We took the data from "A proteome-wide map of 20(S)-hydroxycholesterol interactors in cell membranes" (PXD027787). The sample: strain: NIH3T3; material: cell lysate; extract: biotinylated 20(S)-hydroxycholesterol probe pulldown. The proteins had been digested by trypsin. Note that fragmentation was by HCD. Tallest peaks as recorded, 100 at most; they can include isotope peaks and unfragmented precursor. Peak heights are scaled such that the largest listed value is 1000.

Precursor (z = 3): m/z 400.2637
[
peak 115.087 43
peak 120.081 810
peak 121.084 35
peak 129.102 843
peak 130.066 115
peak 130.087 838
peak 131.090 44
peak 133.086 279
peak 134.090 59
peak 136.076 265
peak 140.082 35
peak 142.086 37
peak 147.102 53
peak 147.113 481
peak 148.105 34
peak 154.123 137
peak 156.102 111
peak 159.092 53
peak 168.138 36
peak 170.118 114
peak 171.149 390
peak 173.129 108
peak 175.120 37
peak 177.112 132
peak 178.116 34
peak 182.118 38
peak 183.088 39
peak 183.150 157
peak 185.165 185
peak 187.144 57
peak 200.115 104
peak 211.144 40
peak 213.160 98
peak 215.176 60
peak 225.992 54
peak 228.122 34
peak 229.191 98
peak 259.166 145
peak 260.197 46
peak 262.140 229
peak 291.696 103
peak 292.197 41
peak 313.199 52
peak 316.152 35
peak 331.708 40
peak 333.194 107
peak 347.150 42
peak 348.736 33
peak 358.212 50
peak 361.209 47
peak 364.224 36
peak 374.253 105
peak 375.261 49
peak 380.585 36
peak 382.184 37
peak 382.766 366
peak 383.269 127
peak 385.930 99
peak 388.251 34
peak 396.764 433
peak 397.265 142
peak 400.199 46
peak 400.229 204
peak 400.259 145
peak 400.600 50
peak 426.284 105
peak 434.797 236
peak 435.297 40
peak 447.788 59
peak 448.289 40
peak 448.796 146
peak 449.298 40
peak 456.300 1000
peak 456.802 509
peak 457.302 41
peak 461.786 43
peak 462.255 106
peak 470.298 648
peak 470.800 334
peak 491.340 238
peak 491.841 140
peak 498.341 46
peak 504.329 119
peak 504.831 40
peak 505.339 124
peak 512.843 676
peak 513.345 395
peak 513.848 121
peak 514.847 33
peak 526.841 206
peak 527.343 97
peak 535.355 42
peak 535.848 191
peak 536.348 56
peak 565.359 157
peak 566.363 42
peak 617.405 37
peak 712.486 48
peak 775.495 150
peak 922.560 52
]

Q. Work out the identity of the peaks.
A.
m/z 120.08: Imm-F
m/z 121.08: Imm-F isotope
m/z 129.10: y1-18
m/z 130.09: y1-17
m/z 131.09: y1-17 isotope
m/z 147.11: y1
m/z 200.12: b1
m/z 260.20: y2
m/z 291.70: b4^2
m/z 292.20: b4^2 isotope
m/z 313.20: b2
m/z 331.71: b5-17^2
m/z 358.21: int. PIF
m/z 388.25: b6-17^2
m/z 396.76: b6^2
m/z 397.27: b6^2 isotope
m/z 426.28: b3
m/z 461.79: b7-17^2
m/z 470.30: b7^2
m/z 470.80: b7^2 isotope
m/z 526.84: b8^2
m/z 527.34: b8^2 isotope
m/z 565.36: b4-17
m/z 566.36: b4-17 isotope
m/z 617.41: y5
m/z 775.50: b6-17
m/z 922.56: b7-17

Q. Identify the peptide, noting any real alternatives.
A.
* [+43.0058]-RIIRPIFLK 85%
* none of these 15%

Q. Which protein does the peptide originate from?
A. Receptor expression-enhancing protein (Reep5, G3X8R0), residues 139 to 147.

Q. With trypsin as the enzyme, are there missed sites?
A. Yes, 1: after R1.

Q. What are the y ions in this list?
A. y1, y2 and y5.

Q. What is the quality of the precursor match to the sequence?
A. The m/z should be 400.2643 in theory, so the error is -1.4 ppm.